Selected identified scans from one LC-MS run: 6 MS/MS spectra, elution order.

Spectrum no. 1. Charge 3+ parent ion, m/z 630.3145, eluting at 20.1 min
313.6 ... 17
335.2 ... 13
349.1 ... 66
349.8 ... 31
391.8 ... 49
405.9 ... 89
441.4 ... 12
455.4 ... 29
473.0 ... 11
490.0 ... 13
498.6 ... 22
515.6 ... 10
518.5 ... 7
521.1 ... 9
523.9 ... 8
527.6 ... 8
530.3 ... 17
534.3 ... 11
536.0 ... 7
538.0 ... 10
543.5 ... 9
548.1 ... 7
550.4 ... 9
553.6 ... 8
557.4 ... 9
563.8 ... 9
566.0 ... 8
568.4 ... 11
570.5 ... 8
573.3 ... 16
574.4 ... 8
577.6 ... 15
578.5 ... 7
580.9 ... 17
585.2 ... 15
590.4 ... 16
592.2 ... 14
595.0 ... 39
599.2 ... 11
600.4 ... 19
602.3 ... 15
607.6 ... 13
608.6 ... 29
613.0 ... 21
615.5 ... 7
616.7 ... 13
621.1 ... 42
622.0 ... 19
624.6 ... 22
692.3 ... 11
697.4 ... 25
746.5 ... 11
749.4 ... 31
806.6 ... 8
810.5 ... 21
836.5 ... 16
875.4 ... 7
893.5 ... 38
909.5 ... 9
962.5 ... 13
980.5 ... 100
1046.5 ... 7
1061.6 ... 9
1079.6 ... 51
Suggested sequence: RM(ox)GHAGAIVSGSGTGTAQSK
Confidence: 99%
Modifications: oxidation on M2 | Molecular formula: C75H129N27O28S | Theoretical neutral mass: 1887.9221 Da | Bonds covered: 8 of 19 | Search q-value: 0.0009
What each peak is: b7++ (349.1); b8++ (405.9); b9++ (455.4); b11-H2O++ (518.5); b11++ (527.6); y5 (534.3); b13-H2O++ (590.4); parent-H2O+++ (624.6); y7 (692.3); b7 (697.4); y8 (749.4); b8 (810.5); y9 (836.5); y10-H2O (875.4); y10 (893.5); b9 (909.5); y11 (980.5); y12 (1079.6)

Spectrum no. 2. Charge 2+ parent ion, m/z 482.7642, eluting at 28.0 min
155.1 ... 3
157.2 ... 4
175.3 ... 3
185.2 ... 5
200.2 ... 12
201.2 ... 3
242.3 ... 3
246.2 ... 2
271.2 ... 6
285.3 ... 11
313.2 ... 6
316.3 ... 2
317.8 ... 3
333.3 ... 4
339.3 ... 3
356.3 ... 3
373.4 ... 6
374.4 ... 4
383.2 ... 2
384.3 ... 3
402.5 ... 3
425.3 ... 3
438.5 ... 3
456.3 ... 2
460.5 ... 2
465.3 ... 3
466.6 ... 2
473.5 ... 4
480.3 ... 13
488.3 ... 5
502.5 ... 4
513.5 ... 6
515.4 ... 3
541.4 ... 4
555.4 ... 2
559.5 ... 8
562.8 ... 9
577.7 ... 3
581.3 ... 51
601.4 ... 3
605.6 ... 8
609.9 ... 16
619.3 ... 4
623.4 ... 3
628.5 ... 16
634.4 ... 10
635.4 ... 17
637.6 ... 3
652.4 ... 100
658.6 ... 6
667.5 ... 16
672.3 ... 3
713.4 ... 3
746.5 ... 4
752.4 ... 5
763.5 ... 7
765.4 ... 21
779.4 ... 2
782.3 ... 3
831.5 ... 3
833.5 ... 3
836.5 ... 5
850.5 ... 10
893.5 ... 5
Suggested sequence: AGAIATFTGR
Confidence: 99%
Modifications: none | Molecular formula: C42H69N13O13 | Theoretical neutral mass: 963.5138 Da | Bonds covered: 8 of 9 | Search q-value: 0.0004
What each peak is: y1 (175.3); b3 (200.2); a4 (285.3); b4 (313.2); y3-NH3 (316.3); y3 (333.3); b5 (384.3); y4 (480.3); y5 (581.3); y6-H2O (634.4); y6-NH3 (635.4); y6 (652.4); y7 (765.4); y8 (836.5); y9 (893.5)

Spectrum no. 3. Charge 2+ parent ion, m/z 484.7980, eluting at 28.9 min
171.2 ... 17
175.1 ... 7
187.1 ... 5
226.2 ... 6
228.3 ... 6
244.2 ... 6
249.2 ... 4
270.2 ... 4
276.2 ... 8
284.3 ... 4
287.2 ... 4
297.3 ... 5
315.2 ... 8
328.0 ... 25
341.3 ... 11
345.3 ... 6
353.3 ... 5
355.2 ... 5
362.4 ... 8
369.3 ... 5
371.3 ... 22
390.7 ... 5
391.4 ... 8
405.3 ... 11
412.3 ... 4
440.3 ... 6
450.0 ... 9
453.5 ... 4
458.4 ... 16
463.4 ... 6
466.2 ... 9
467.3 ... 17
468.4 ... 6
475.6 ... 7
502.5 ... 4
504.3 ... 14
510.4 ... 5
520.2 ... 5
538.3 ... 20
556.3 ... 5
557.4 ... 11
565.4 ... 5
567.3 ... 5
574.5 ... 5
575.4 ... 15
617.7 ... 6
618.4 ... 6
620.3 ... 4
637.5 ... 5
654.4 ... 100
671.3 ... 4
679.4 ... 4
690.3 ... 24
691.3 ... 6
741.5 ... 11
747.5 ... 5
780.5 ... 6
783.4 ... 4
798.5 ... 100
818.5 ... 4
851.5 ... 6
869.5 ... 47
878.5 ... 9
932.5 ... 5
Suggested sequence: VAGSPVILGR
Confidence: 99%
Modifications: none | Molecular formula: C43H77N13O12 | Theoretical neutral mass: 967.5815 Da | Bonds covered: 8 of 9 | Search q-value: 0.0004
What each peak is: b2 (171.2); y1 (175.1); b3 (228.3); a4 (287.2); b4-H2O (297.3); b4 (315.2); y6++ (328.0); y3 (345.3); y7-H2O++ (362.4); y7++ (371.3); b5 (412.3); y4-H2O (440.3); y4 (458.4); y5 (557.4); y6-NH3 (637.5); y6 (654.4); y7 (741.5); y8-H2O (780.5); y8 (798.5); y9-H2O (851.5); y9 (869.5)

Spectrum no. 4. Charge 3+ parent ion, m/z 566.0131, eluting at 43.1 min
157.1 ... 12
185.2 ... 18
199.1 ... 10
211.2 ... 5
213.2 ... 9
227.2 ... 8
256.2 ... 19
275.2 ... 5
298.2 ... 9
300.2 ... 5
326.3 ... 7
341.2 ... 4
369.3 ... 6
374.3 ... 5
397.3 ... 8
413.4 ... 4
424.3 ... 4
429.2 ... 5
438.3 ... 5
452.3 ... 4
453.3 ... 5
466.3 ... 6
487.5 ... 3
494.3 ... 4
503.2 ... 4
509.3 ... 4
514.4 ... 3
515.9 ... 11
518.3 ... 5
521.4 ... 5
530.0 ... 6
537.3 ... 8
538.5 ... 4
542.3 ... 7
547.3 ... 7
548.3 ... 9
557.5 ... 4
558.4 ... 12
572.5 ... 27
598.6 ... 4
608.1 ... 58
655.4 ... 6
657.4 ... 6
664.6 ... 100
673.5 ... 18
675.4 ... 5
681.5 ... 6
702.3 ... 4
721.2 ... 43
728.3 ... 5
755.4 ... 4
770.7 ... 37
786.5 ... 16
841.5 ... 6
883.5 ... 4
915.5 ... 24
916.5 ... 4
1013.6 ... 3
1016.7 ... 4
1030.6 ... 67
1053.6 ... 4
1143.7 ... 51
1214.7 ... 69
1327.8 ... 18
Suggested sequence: GVVIIALDEIDALVKK
Confidence: 99%
Modifications: none | Molecular formula: C78H138N18O23 | Theoretical neutral mass: 1695.0182 Da | Bonds covered: 13 of 15 | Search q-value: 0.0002
What each peak is: b2 (157.1); b4++ (185.2); b3 (256.2); y2 (275.2); b4 (369.3); y3 (374.3); y4 (487.5); y9++ (515.9); y5 (558.4); y10++ (572.5); y11++ (608.1); y12++ (664.6); y6 (673.5); y13++ (721.2); y14++ (770.7); y7 (786.5); y8 (915.5); y8 M+1 (916.5); y9-NH3 (1013.6); y9 (1030.6); y10 (1143.7); y11 (1214.7); y12 (1327.8)

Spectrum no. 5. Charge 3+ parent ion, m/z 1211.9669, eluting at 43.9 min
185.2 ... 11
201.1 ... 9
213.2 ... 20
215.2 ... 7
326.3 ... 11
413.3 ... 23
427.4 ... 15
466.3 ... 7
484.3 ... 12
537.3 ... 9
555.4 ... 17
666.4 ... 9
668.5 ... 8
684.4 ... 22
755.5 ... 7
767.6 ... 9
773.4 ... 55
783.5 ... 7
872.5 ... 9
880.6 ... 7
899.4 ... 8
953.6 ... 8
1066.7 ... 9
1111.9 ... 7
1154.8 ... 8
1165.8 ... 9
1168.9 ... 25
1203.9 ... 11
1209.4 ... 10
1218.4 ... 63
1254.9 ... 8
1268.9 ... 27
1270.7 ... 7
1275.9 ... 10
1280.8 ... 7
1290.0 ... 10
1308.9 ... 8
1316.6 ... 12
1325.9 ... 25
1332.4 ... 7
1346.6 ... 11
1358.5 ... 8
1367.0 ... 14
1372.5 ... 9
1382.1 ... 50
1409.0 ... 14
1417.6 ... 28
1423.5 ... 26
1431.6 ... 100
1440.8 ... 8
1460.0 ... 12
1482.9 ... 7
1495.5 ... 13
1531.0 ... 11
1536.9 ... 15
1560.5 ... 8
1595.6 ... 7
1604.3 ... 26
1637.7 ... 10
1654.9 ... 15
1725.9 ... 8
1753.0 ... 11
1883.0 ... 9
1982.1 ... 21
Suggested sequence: LVLTPDAAVNDTDKQDVIADVLDRIAVPTVDAAEA
Confidence: 90%
Modifications: none | Molecular formula: C157H261N41O57 | Theoretical neutral mass: 3632.8785 Da | Bonds covered: 13 of 34 | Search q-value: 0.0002
What each peak is: a2 (185.2); y2-H2O (201.1); b2 (213.2); b3 (326.3); b4 (427.4); b11++ (555.4); y8-H2O (755.5); y8 (773.4); y9 (872.5); b9 (880.6); y23-H2O++ (1203.9); b24-H2O++ (1280.8); b24++ (1290.0); b25++ (1346.6); b26++ (1382.1); b27++ (1431.6); y14 (1440.8); y31-H2O++ (1595.6); y31++ (1604.3); b31++ (1637.7); y16 (1654.9); y17 (1725.9)

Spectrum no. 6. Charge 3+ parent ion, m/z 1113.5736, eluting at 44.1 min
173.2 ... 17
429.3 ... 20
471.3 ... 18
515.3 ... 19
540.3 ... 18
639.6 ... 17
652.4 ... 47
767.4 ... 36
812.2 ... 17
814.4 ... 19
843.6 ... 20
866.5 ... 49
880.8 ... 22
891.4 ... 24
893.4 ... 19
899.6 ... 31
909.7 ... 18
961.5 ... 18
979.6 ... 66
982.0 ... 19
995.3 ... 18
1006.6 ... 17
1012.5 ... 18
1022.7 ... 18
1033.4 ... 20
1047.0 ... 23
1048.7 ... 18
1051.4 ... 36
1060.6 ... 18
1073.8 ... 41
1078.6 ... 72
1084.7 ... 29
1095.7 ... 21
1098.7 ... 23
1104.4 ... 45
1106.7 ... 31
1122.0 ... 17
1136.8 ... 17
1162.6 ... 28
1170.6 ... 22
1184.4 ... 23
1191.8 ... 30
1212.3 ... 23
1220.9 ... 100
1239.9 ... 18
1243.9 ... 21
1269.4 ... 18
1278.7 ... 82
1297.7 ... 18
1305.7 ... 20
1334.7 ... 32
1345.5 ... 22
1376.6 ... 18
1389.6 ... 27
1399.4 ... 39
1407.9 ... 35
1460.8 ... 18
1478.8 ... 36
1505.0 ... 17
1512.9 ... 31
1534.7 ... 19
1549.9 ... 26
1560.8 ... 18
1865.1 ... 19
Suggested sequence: TVLDLELDPIEHVSDLAAESIVLVDHNEPR
Confidence: 99%
Modifications: none | Molecular formula: C146H236N38O51 | Theoretical neutral mass: 3337.7042 Da | Bonds covered: 19 of 29 | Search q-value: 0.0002
What each peak is: a2 (173.2); b4 (429.3); y4 (515.3); y5 (652.4); y6 (767.4); y22+++ (814.4); y7 (866.5); b8 (899.6); y8 (979.6); y28+++ (1047.0); y19++ (1051.4); y9-H2O (1060.6); y9 (1078.6); y20-H2O++ (1106.7); y10 (1191.8); y22++ (1220.9); y23-H2O++ (1269.4); y11 (1278.7); y24++ (1334.7); y25++ (1399.4); y12 (1407.9); y13-H2O or b27-H2O++ (1460.8); y13 (1478.8); b28++ (1534.7); y14 (1549.9); y28-H2O++ (1560.8); y17 (1865.1)

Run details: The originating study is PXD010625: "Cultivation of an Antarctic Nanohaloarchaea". Sample conditions: run type: fraction series; organism: Candidatus Nanohaloarchaeum antarcticus with Halorubrum lacusprofundi (enrichment co-culture); material: cells (whole cell protein extract); extract: SDS-PAGE gel slice, in-gel trypsin digest; fraction: gel slice below 52 kDa. Cleaved with trypsin. Mass spectrometer: Orbitrap Fusion Lumos. Fragment tolerance: 0.5 m/z.